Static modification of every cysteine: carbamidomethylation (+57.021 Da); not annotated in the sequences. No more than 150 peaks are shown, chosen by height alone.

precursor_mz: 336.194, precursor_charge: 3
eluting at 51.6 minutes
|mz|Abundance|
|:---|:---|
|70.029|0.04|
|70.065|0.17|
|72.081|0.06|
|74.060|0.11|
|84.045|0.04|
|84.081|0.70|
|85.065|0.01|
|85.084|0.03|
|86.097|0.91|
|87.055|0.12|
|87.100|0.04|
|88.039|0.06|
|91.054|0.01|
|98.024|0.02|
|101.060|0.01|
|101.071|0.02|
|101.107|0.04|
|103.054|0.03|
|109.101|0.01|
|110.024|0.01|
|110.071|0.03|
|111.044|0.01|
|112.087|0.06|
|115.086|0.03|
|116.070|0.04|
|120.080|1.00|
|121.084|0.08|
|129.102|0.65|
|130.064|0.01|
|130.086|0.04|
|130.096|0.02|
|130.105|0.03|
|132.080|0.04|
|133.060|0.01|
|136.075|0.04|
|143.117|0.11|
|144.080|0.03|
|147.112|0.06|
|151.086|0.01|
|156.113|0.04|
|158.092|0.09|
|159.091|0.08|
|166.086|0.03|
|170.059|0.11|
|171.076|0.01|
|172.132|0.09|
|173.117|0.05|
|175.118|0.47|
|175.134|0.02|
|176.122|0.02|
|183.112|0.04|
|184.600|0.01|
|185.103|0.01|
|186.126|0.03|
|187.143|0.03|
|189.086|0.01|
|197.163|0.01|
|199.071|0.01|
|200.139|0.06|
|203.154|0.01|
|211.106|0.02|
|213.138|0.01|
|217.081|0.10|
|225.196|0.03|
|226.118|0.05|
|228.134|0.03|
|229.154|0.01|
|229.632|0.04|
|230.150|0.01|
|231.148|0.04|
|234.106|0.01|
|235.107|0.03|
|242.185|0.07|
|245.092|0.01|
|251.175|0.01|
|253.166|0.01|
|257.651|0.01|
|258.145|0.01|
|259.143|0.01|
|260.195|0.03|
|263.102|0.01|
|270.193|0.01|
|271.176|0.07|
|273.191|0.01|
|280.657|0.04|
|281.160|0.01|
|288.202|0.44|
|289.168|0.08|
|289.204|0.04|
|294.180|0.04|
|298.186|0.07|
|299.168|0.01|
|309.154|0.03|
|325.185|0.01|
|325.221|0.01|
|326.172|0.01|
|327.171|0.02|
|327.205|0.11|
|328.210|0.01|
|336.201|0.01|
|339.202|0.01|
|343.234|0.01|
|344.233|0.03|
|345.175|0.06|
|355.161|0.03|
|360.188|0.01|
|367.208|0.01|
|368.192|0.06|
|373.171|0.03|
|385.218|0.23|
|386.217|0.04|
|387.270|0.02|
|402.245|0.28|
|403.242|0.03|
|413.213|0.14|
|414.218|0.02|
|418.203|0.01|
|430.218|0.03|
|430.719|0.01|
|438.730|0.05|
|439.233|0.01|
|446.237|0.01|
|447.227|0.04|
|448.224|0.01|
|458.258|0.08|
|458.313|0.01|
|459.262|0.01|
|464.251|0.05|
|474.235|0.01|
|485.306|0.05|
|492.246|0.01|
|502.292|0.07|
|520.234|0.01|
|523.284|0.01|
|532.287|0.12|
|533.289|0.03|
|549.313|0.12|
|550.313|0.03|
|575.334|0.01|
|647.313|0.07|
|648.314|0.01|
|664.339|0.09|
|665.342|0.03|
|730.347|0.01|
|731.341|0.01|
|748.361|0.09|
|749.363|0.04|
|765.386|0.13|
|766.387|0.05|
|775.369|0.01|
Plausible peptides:
  LKTDFNLR, 99%
Mods: none
Elemental formula: C45H75N13O13
Calculated mass: 1005.5607 Da
Matched intensity: 63%
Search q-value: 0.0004
Protein's organism: Mytilus edulis
Stretches of unproven order: L1-K2
Fragment matches: 120.080: imm(F), 86.097: imm(L/I), 84.081: imm(K-NH3), 175.118: y1, 288.202: y2, 402.245: y3, 385.218: y3-NH3, 765.386: y6, 532.287: y4-NH3, 87.055: imm(N), 549.313: y4, 74.060: imm(T), 217.081: int TD, 748.361: y6-NH3, 158.092: y1-NH3, 664.339: y5, 458.258: b4, 121.084: imm(F) isotope, 242.185: b2, 271.176: y2-NH3, 647.313: y5-NH3, 112.087: imm(R-NH3), 345.175: int KTD, 88.039: imm(D), 200.139: int NL-CO, 438.730: y7-NH3 2+, 766.387: y6 isotope, 87.100: imm(L/I) isotope, 749.363: y6-NH3 isotope, 101.107: imm(K), 229.632: b4 2+, 289.204: y2 isotope, 235.107: int DF-CO, 85.084: imm(K-NH3) isotope, 228.134: int NL, 550.313: y4 isotope, 533.289: y4-NH3 isotope, 665.342: y5 isotope, 176.122: y1 isotope, 189.086: int TD-CO, 459.262: b4 isotope, 199.071: int TD-H2O, 439.233: y7-NH3 2+ isotope, 325.221: b3-H2O, 343.234: b3, 648.314: y5-NH3 isotope, 492.246: int KTDF, 360.188: b6 2+, 230.150: int KT, 263.102: int DF, 270.193: y2-H2O

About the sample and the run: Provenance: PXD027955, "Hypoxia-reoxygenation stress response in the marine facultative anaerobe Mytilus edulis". organism=Mytilus edulis. The study tests how isolated mitochondria of the blue mussel respond to acute hypoxia-reoxygenation stress (10 min anoxia then 15 min reoxygenation) compared with normoxic controls. Enriched mitochondrial phosphoproteins were analysed by label-free LC-MS/MS in five biological replicates per condition. Recorded for this sample: material: digestive gland mitochondria; extract: phosphoprotein enrichment; treatment: hypoxia-reoxygenation (10 min anoxia, 15 min reoxygenation). The sample was digested using trypsin. These spectra were measured on Q Exactive.